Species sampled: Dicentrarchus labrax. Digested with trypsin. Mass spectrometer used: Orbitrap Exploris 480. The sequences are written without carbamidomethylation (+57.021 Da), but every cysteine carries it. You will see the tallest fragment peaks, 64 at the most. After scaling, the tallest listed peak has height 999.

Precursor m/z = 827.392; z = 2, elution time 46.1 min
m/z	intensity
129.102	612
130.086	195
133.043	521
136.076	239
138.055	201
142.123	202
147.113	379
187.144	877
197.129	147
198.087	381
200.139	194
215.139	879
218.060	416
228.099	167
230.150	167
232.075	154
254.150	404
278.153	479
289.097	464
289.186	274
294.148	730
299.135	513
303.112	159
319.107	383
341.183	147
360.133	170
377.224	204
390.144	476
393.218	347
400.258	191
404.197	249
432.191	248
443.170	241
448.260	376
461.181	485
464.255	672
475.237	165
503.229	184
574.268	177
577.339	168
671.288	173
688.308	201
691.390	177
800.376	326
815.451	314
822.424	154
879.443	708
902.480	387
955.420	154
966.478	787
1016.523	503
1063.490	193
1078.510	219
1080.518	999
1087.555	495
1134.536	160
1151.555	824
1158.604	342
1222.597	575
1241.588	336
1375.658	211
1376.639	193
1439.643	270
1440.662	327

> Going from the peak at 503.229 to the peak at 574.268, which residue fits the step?
Taking the difference yields 71.039, in agreement with alanine (A), residue mass 71.037.

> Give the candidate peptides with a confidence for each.
ITGCAANSGMNIAVM[+15.9949]K
P(correct): 98%

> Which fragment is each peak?
mz,ion
1080.518,y(10)
215.139,b(2)
187.144,a(2)
1151.555,y(11)
966.478,y(9)
294.148,y(2)
879.443,y(8)
464.255,y(4)
129.102,y(1)-18
1222.597,y(12)
133.043,immonium C(cam)
1016.523,y(10)-64
1087.555,y(11)-64
390.144,internal TGCA
289.097,internal GCA
218.060,internal GC
254.150,b(3)-18
902.480,y(9)-64
319.107,internal TGC
147.113,y(1)
393.218,y(3)
815.451,y(8)-64
1439.643,y(14)
404.197,a(4)
432.191,b(4)
688.308,b(7)
130.086,y(1)-17
1063.490,y(10)-17
400.258,y(4)-64
503.229,b(5)
574.268,b(6)
671.288,b(7)-17
360.133,internal GCAA
577.339,y(5)
230.150,y(2)-64
475.237,a(5)
1134.536,y(11)-17
303.112,internal CAA
232.075,internal CA
822.424,y(7)
197.129,b(2)-18

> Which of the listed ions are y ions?
y1, y2, y3, y4, y5, y7, y8, y9, y10, y11, y12 and y14.